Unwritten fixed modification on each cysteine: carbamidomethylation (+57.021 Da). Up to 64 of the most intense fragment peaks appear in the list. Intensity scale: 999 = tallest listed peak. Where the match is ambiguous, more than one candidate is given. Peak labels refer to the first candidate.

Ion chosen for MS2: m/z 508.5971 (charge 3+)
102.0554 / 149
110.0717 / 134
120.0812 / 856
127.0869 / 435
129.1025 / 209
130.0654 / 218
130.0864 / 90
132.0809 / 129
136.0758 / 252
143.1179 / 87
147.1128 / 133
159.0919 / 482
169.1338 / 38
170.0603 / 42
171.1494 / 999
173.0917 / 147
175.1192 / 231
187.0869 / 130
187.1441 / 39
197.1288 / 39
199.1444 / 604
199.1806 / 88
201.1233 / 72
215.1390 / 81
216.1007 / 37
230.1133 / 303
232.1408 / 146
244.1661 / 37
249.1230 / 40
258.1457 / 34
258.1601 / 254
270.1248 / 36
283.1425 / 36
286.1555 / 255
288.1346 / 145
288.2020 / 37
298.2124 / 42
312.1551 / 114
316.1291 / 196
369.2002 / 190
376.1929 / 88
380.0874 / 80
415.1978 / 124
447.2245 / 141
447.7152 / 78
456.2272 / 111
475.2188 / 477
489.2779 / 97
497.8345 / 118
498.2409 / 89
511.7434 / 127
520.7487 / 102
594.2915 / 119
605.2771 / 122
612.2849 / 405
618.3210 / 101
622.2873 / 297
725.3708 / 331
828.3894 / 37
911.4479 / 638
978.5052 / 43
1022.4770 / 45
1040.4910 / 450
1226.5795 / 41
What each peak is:
175.1192,y1 +R
232.1408,y2 +G
369.2002,y3 +H
498.2409,y4 +E
612.2849,y5 +N
725.3708,y6 +L
911.4479,y7 +W
456.2272,y7²⁺
1040.4910,y8 +E
520.7487,y8²⁺
1226.5795,y9 +W
199.1444,b2 +VV
298.2124,b3 +V
447.2245,y7-H2O²⁺
447.7152,y7-NH3²⁺
1022.4770,y8-H2O
511.7434,y8-H2O²⁺
605.2771,y9-NH3²⁺
171.1494,a2
258.1601,internal-VW-CO
286.1555,internal-VW
288.1346,internal-WE-CO
316.1291,internal-WE
415.1978,internal-VWE
102.0554,immonium E
110.0717,immonium H
159.0919,immonium W
Suggested sequence: VVVWEWLNEHGR
Certainty: very strong, 99%
Formula: C71H102N20O18
Mass error: +0.9 ppm
Backbone bonds with an ion: 10 of 11
Species: Homo sapiens
Residues the ladder does not order: none

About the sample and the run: Organism of origin: Homo sapiens. Recorded for this sample: material: bladder tissue; method: LC-MS/MS, Q Exactive HF. The data were collected using HCD fragmentation.